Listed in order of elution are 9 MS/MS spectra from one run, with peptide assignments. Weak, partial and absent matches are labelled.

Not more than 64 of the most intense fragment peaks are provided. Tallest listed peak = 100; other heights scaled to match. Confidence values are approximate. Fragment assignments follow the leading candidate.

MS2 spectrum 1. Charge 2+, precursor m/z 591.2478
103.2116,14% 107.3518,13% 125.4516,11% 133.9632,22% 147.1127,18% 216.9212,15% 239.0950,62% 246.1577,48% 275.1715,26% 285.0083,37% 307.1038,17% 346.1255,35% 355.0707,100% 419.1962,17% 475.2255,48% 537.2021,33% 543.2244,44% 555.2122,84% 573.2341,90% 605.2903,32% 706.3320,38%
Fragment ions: [(147.1127, "y1"), (275.1715, "y2"), (605.2903, "y6"), (706.3320, "y7")]
Ranked matches:
#1 EGSDSTGDGTQK | more likely than not

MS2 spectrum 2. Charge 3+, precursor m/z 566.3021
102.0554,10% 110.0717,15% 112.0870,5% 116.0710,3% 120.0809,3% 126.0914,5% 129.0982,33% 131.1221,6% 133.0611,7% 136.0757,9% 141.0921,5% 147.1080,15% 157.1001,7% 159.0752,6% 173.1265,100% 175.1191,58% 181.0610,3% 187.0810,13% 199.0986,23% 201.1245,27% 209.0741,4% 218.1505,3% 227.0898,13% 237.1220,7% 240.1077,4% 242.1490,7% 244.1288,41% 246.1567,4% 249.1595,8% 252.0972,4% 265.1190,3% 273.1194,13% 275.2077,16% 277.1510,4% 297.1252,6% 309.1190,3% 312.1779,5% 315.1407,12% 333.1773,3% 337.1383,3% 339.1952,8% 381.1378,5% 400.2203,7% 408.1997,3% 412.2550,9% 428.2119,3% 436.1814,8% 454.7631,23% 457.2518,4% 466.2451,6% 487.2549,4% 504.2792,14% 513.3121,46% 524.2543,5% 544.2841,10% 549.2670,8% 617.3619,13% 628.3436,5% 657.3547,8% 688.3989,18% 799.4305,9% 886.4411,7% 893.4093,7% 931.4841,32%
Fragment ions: no ion series assigned
Ranked matches: unassigned

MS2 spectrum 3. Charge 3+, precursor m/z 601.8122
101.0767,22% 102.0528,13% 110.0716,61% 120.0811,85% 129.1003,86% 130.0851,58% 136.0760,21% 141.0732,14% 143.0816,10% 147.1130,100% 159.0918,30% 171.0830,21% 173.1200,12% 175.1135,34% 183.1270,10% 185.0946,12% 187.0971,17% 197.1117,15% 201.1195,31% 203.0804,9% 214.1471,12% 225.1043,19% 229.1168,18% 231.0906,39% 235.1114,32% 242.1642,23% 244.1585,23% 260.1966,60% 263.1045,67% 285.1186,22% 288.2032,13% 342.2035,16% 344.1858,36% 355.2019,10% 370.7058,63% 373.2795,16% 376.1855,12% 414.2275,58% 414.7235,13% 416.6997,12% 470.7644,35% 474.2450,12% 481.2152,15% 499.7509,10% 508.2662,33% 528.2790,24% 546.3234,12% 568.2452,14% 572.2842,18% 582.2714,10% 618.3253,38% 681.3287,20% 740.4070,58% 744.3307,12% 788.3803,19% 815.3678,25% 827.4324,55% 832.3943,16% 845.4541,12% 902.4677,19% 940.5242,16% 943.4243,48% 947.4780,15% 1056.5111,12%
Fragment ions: no ion series assigned
Ranked matches: no peptide assigned

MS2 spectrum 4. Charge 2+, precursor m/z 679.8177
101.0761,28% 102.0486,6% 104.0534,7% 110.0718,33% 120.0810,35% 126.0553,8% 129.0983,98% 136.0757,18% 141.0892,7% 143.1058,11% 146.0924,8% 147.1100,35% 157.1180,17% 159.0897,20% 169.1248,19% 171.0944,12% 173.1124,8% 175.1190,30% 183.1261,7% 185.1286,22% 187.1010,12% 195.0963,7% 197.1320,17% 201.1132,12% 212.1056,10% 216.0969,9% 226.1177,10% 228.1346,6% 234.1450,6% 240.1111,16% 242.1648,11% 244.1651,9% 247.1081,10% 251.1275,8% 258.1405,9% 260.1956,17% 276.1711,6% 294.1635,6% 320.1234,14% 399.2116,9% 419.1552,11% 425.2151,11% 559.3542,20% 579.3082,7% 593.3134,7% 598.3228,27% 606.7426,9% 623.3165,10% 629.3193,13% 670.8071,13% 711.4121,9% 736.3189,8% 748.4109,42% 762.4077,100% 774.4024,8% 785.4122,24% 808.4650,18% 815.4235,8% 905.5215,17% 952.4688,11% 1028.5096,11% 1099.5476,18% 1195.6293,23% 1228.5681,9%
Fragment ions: no ion series assigned
Ranked matches: no reliable match

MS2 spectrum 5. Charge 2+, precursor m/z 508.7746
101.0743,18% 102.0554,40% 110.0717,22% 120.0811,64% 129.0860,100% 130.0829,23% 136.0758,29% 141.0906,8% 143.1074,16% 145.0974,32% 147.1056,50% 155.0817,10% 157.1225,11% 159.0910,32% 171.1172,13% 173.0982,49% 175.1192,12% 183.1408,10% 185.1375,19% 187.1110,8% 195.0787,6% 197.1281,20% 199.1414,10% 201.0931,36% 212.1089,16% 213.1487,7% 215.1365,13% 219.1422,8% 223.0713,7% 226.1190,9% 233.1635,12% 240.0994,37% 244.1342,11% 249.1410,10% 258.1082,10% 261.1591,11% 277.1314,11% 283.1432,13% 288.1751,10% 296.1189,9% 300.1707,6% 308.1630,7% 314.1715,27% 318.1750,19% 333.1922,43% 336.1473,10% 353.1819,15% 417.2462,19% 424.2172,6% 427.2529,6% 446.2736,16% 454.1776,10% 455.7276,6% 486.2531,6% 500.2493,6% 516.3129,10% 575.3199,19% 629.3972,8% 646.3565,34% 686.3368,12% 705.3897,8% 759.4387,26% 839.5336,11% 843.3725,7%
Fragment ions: [(102.0554, "a1"), (159.0910, "immonium W"), (240.0994, "b2-H2O"), (258.1082, "b2"), (314.1715, "internal LAE"), (333.1922, "y2"), (353.1819, "b3-H2O"), (424.2172, "b4-H2O"), (427.2529, "internal LAEL"), (446.2736, "y3"), (500.2493, "internal AELW"), (575.3199, "y4"), (646.3565, "y5"), (759.4387, "y6")]
Ranked matches:
#1 EQLAELWK | highly likely
Calculated mass: 1015.5338 Da

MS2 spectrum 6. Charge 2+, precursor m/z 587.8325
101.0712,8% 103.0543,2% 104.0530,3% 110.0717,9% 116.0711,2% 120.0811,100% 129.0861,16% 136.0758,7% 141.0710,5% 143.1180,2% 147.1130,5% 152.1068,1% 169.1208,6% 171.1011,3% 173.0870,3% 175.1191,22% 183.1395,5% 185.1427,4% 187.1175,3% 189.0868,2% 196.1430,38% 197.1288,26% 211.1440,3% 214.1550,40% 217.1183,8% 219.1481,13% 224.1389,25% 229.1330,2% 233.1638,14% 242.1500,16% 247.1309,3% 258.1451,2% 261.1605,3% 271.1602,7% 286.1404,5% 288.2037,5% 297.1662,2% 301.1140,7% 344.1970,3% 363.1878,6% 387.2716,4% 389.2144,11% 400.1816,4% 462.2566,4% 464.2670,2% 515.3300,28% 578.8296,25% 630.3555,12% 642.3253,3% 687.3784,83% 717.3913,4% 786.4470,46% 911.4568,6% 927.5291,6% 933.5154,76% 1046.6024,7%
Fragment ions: no ion series assigned
Ranked matches: not identified

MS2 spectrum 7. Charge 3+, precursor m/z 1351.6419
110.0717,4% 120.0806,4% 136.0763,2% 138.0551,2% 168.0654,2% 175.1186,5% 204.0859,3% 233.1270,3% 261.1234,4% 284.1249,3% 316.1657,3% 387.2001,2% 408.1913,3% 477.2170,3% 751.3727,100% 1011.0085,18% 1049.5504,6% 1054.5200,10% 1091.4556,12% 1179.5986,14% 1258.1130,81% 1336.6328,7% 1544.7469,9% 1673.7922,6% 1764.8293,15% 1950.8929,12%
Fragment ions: no ion series assigned
Ranked matches: not identified

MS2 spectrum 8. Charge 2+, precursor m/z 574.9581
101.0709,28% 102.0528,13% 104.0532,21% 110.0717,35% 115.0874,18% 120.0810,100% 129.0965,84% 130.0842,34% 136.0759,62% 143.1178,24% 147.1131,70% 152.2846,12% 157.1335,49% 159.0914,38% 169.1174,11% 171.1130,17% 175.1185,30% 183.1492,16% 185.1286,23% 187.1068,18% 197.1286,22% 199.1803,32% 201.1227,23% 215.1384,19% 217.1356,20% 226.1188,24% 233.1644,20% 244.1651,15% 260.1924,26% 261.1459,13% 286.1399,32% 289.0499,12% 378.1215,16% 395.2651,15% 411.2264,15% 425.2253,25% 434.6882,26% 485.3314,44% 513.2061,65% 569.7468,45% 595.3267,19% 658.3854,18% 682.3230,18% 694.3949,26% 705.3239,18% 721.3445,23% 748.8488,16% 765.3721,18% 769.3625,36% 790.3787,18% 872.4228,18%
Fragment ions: no ion series assigned
Ranked matches: no peptide assigned

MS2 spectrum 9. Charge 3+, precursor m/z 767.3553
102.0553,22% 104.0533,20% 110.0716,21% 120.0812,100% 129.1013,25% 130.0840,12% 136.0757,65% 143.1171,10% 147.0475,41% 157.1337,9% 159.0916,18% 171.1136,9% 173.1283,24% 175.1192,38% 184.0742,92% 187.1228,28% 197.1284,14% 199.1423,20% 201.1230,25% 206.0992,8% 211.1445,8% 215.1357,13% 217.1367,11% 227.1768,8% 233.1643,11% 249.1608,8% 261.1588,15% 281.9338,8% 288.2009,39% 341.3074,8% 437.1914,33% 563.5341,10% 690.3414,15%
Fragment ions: no ion series assigned
Ranked matches: unassigned

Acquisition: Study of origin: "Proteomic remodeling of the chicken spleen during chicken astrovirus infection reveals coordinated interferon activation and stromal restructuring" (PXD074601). Biological source: Gallus gallus. The sample: strain: specific-pathogen-free White Leghorn; material: spleen; time: 4 days post-infection. Digestion enzyme: trypsin. The instrument was Q Exactive.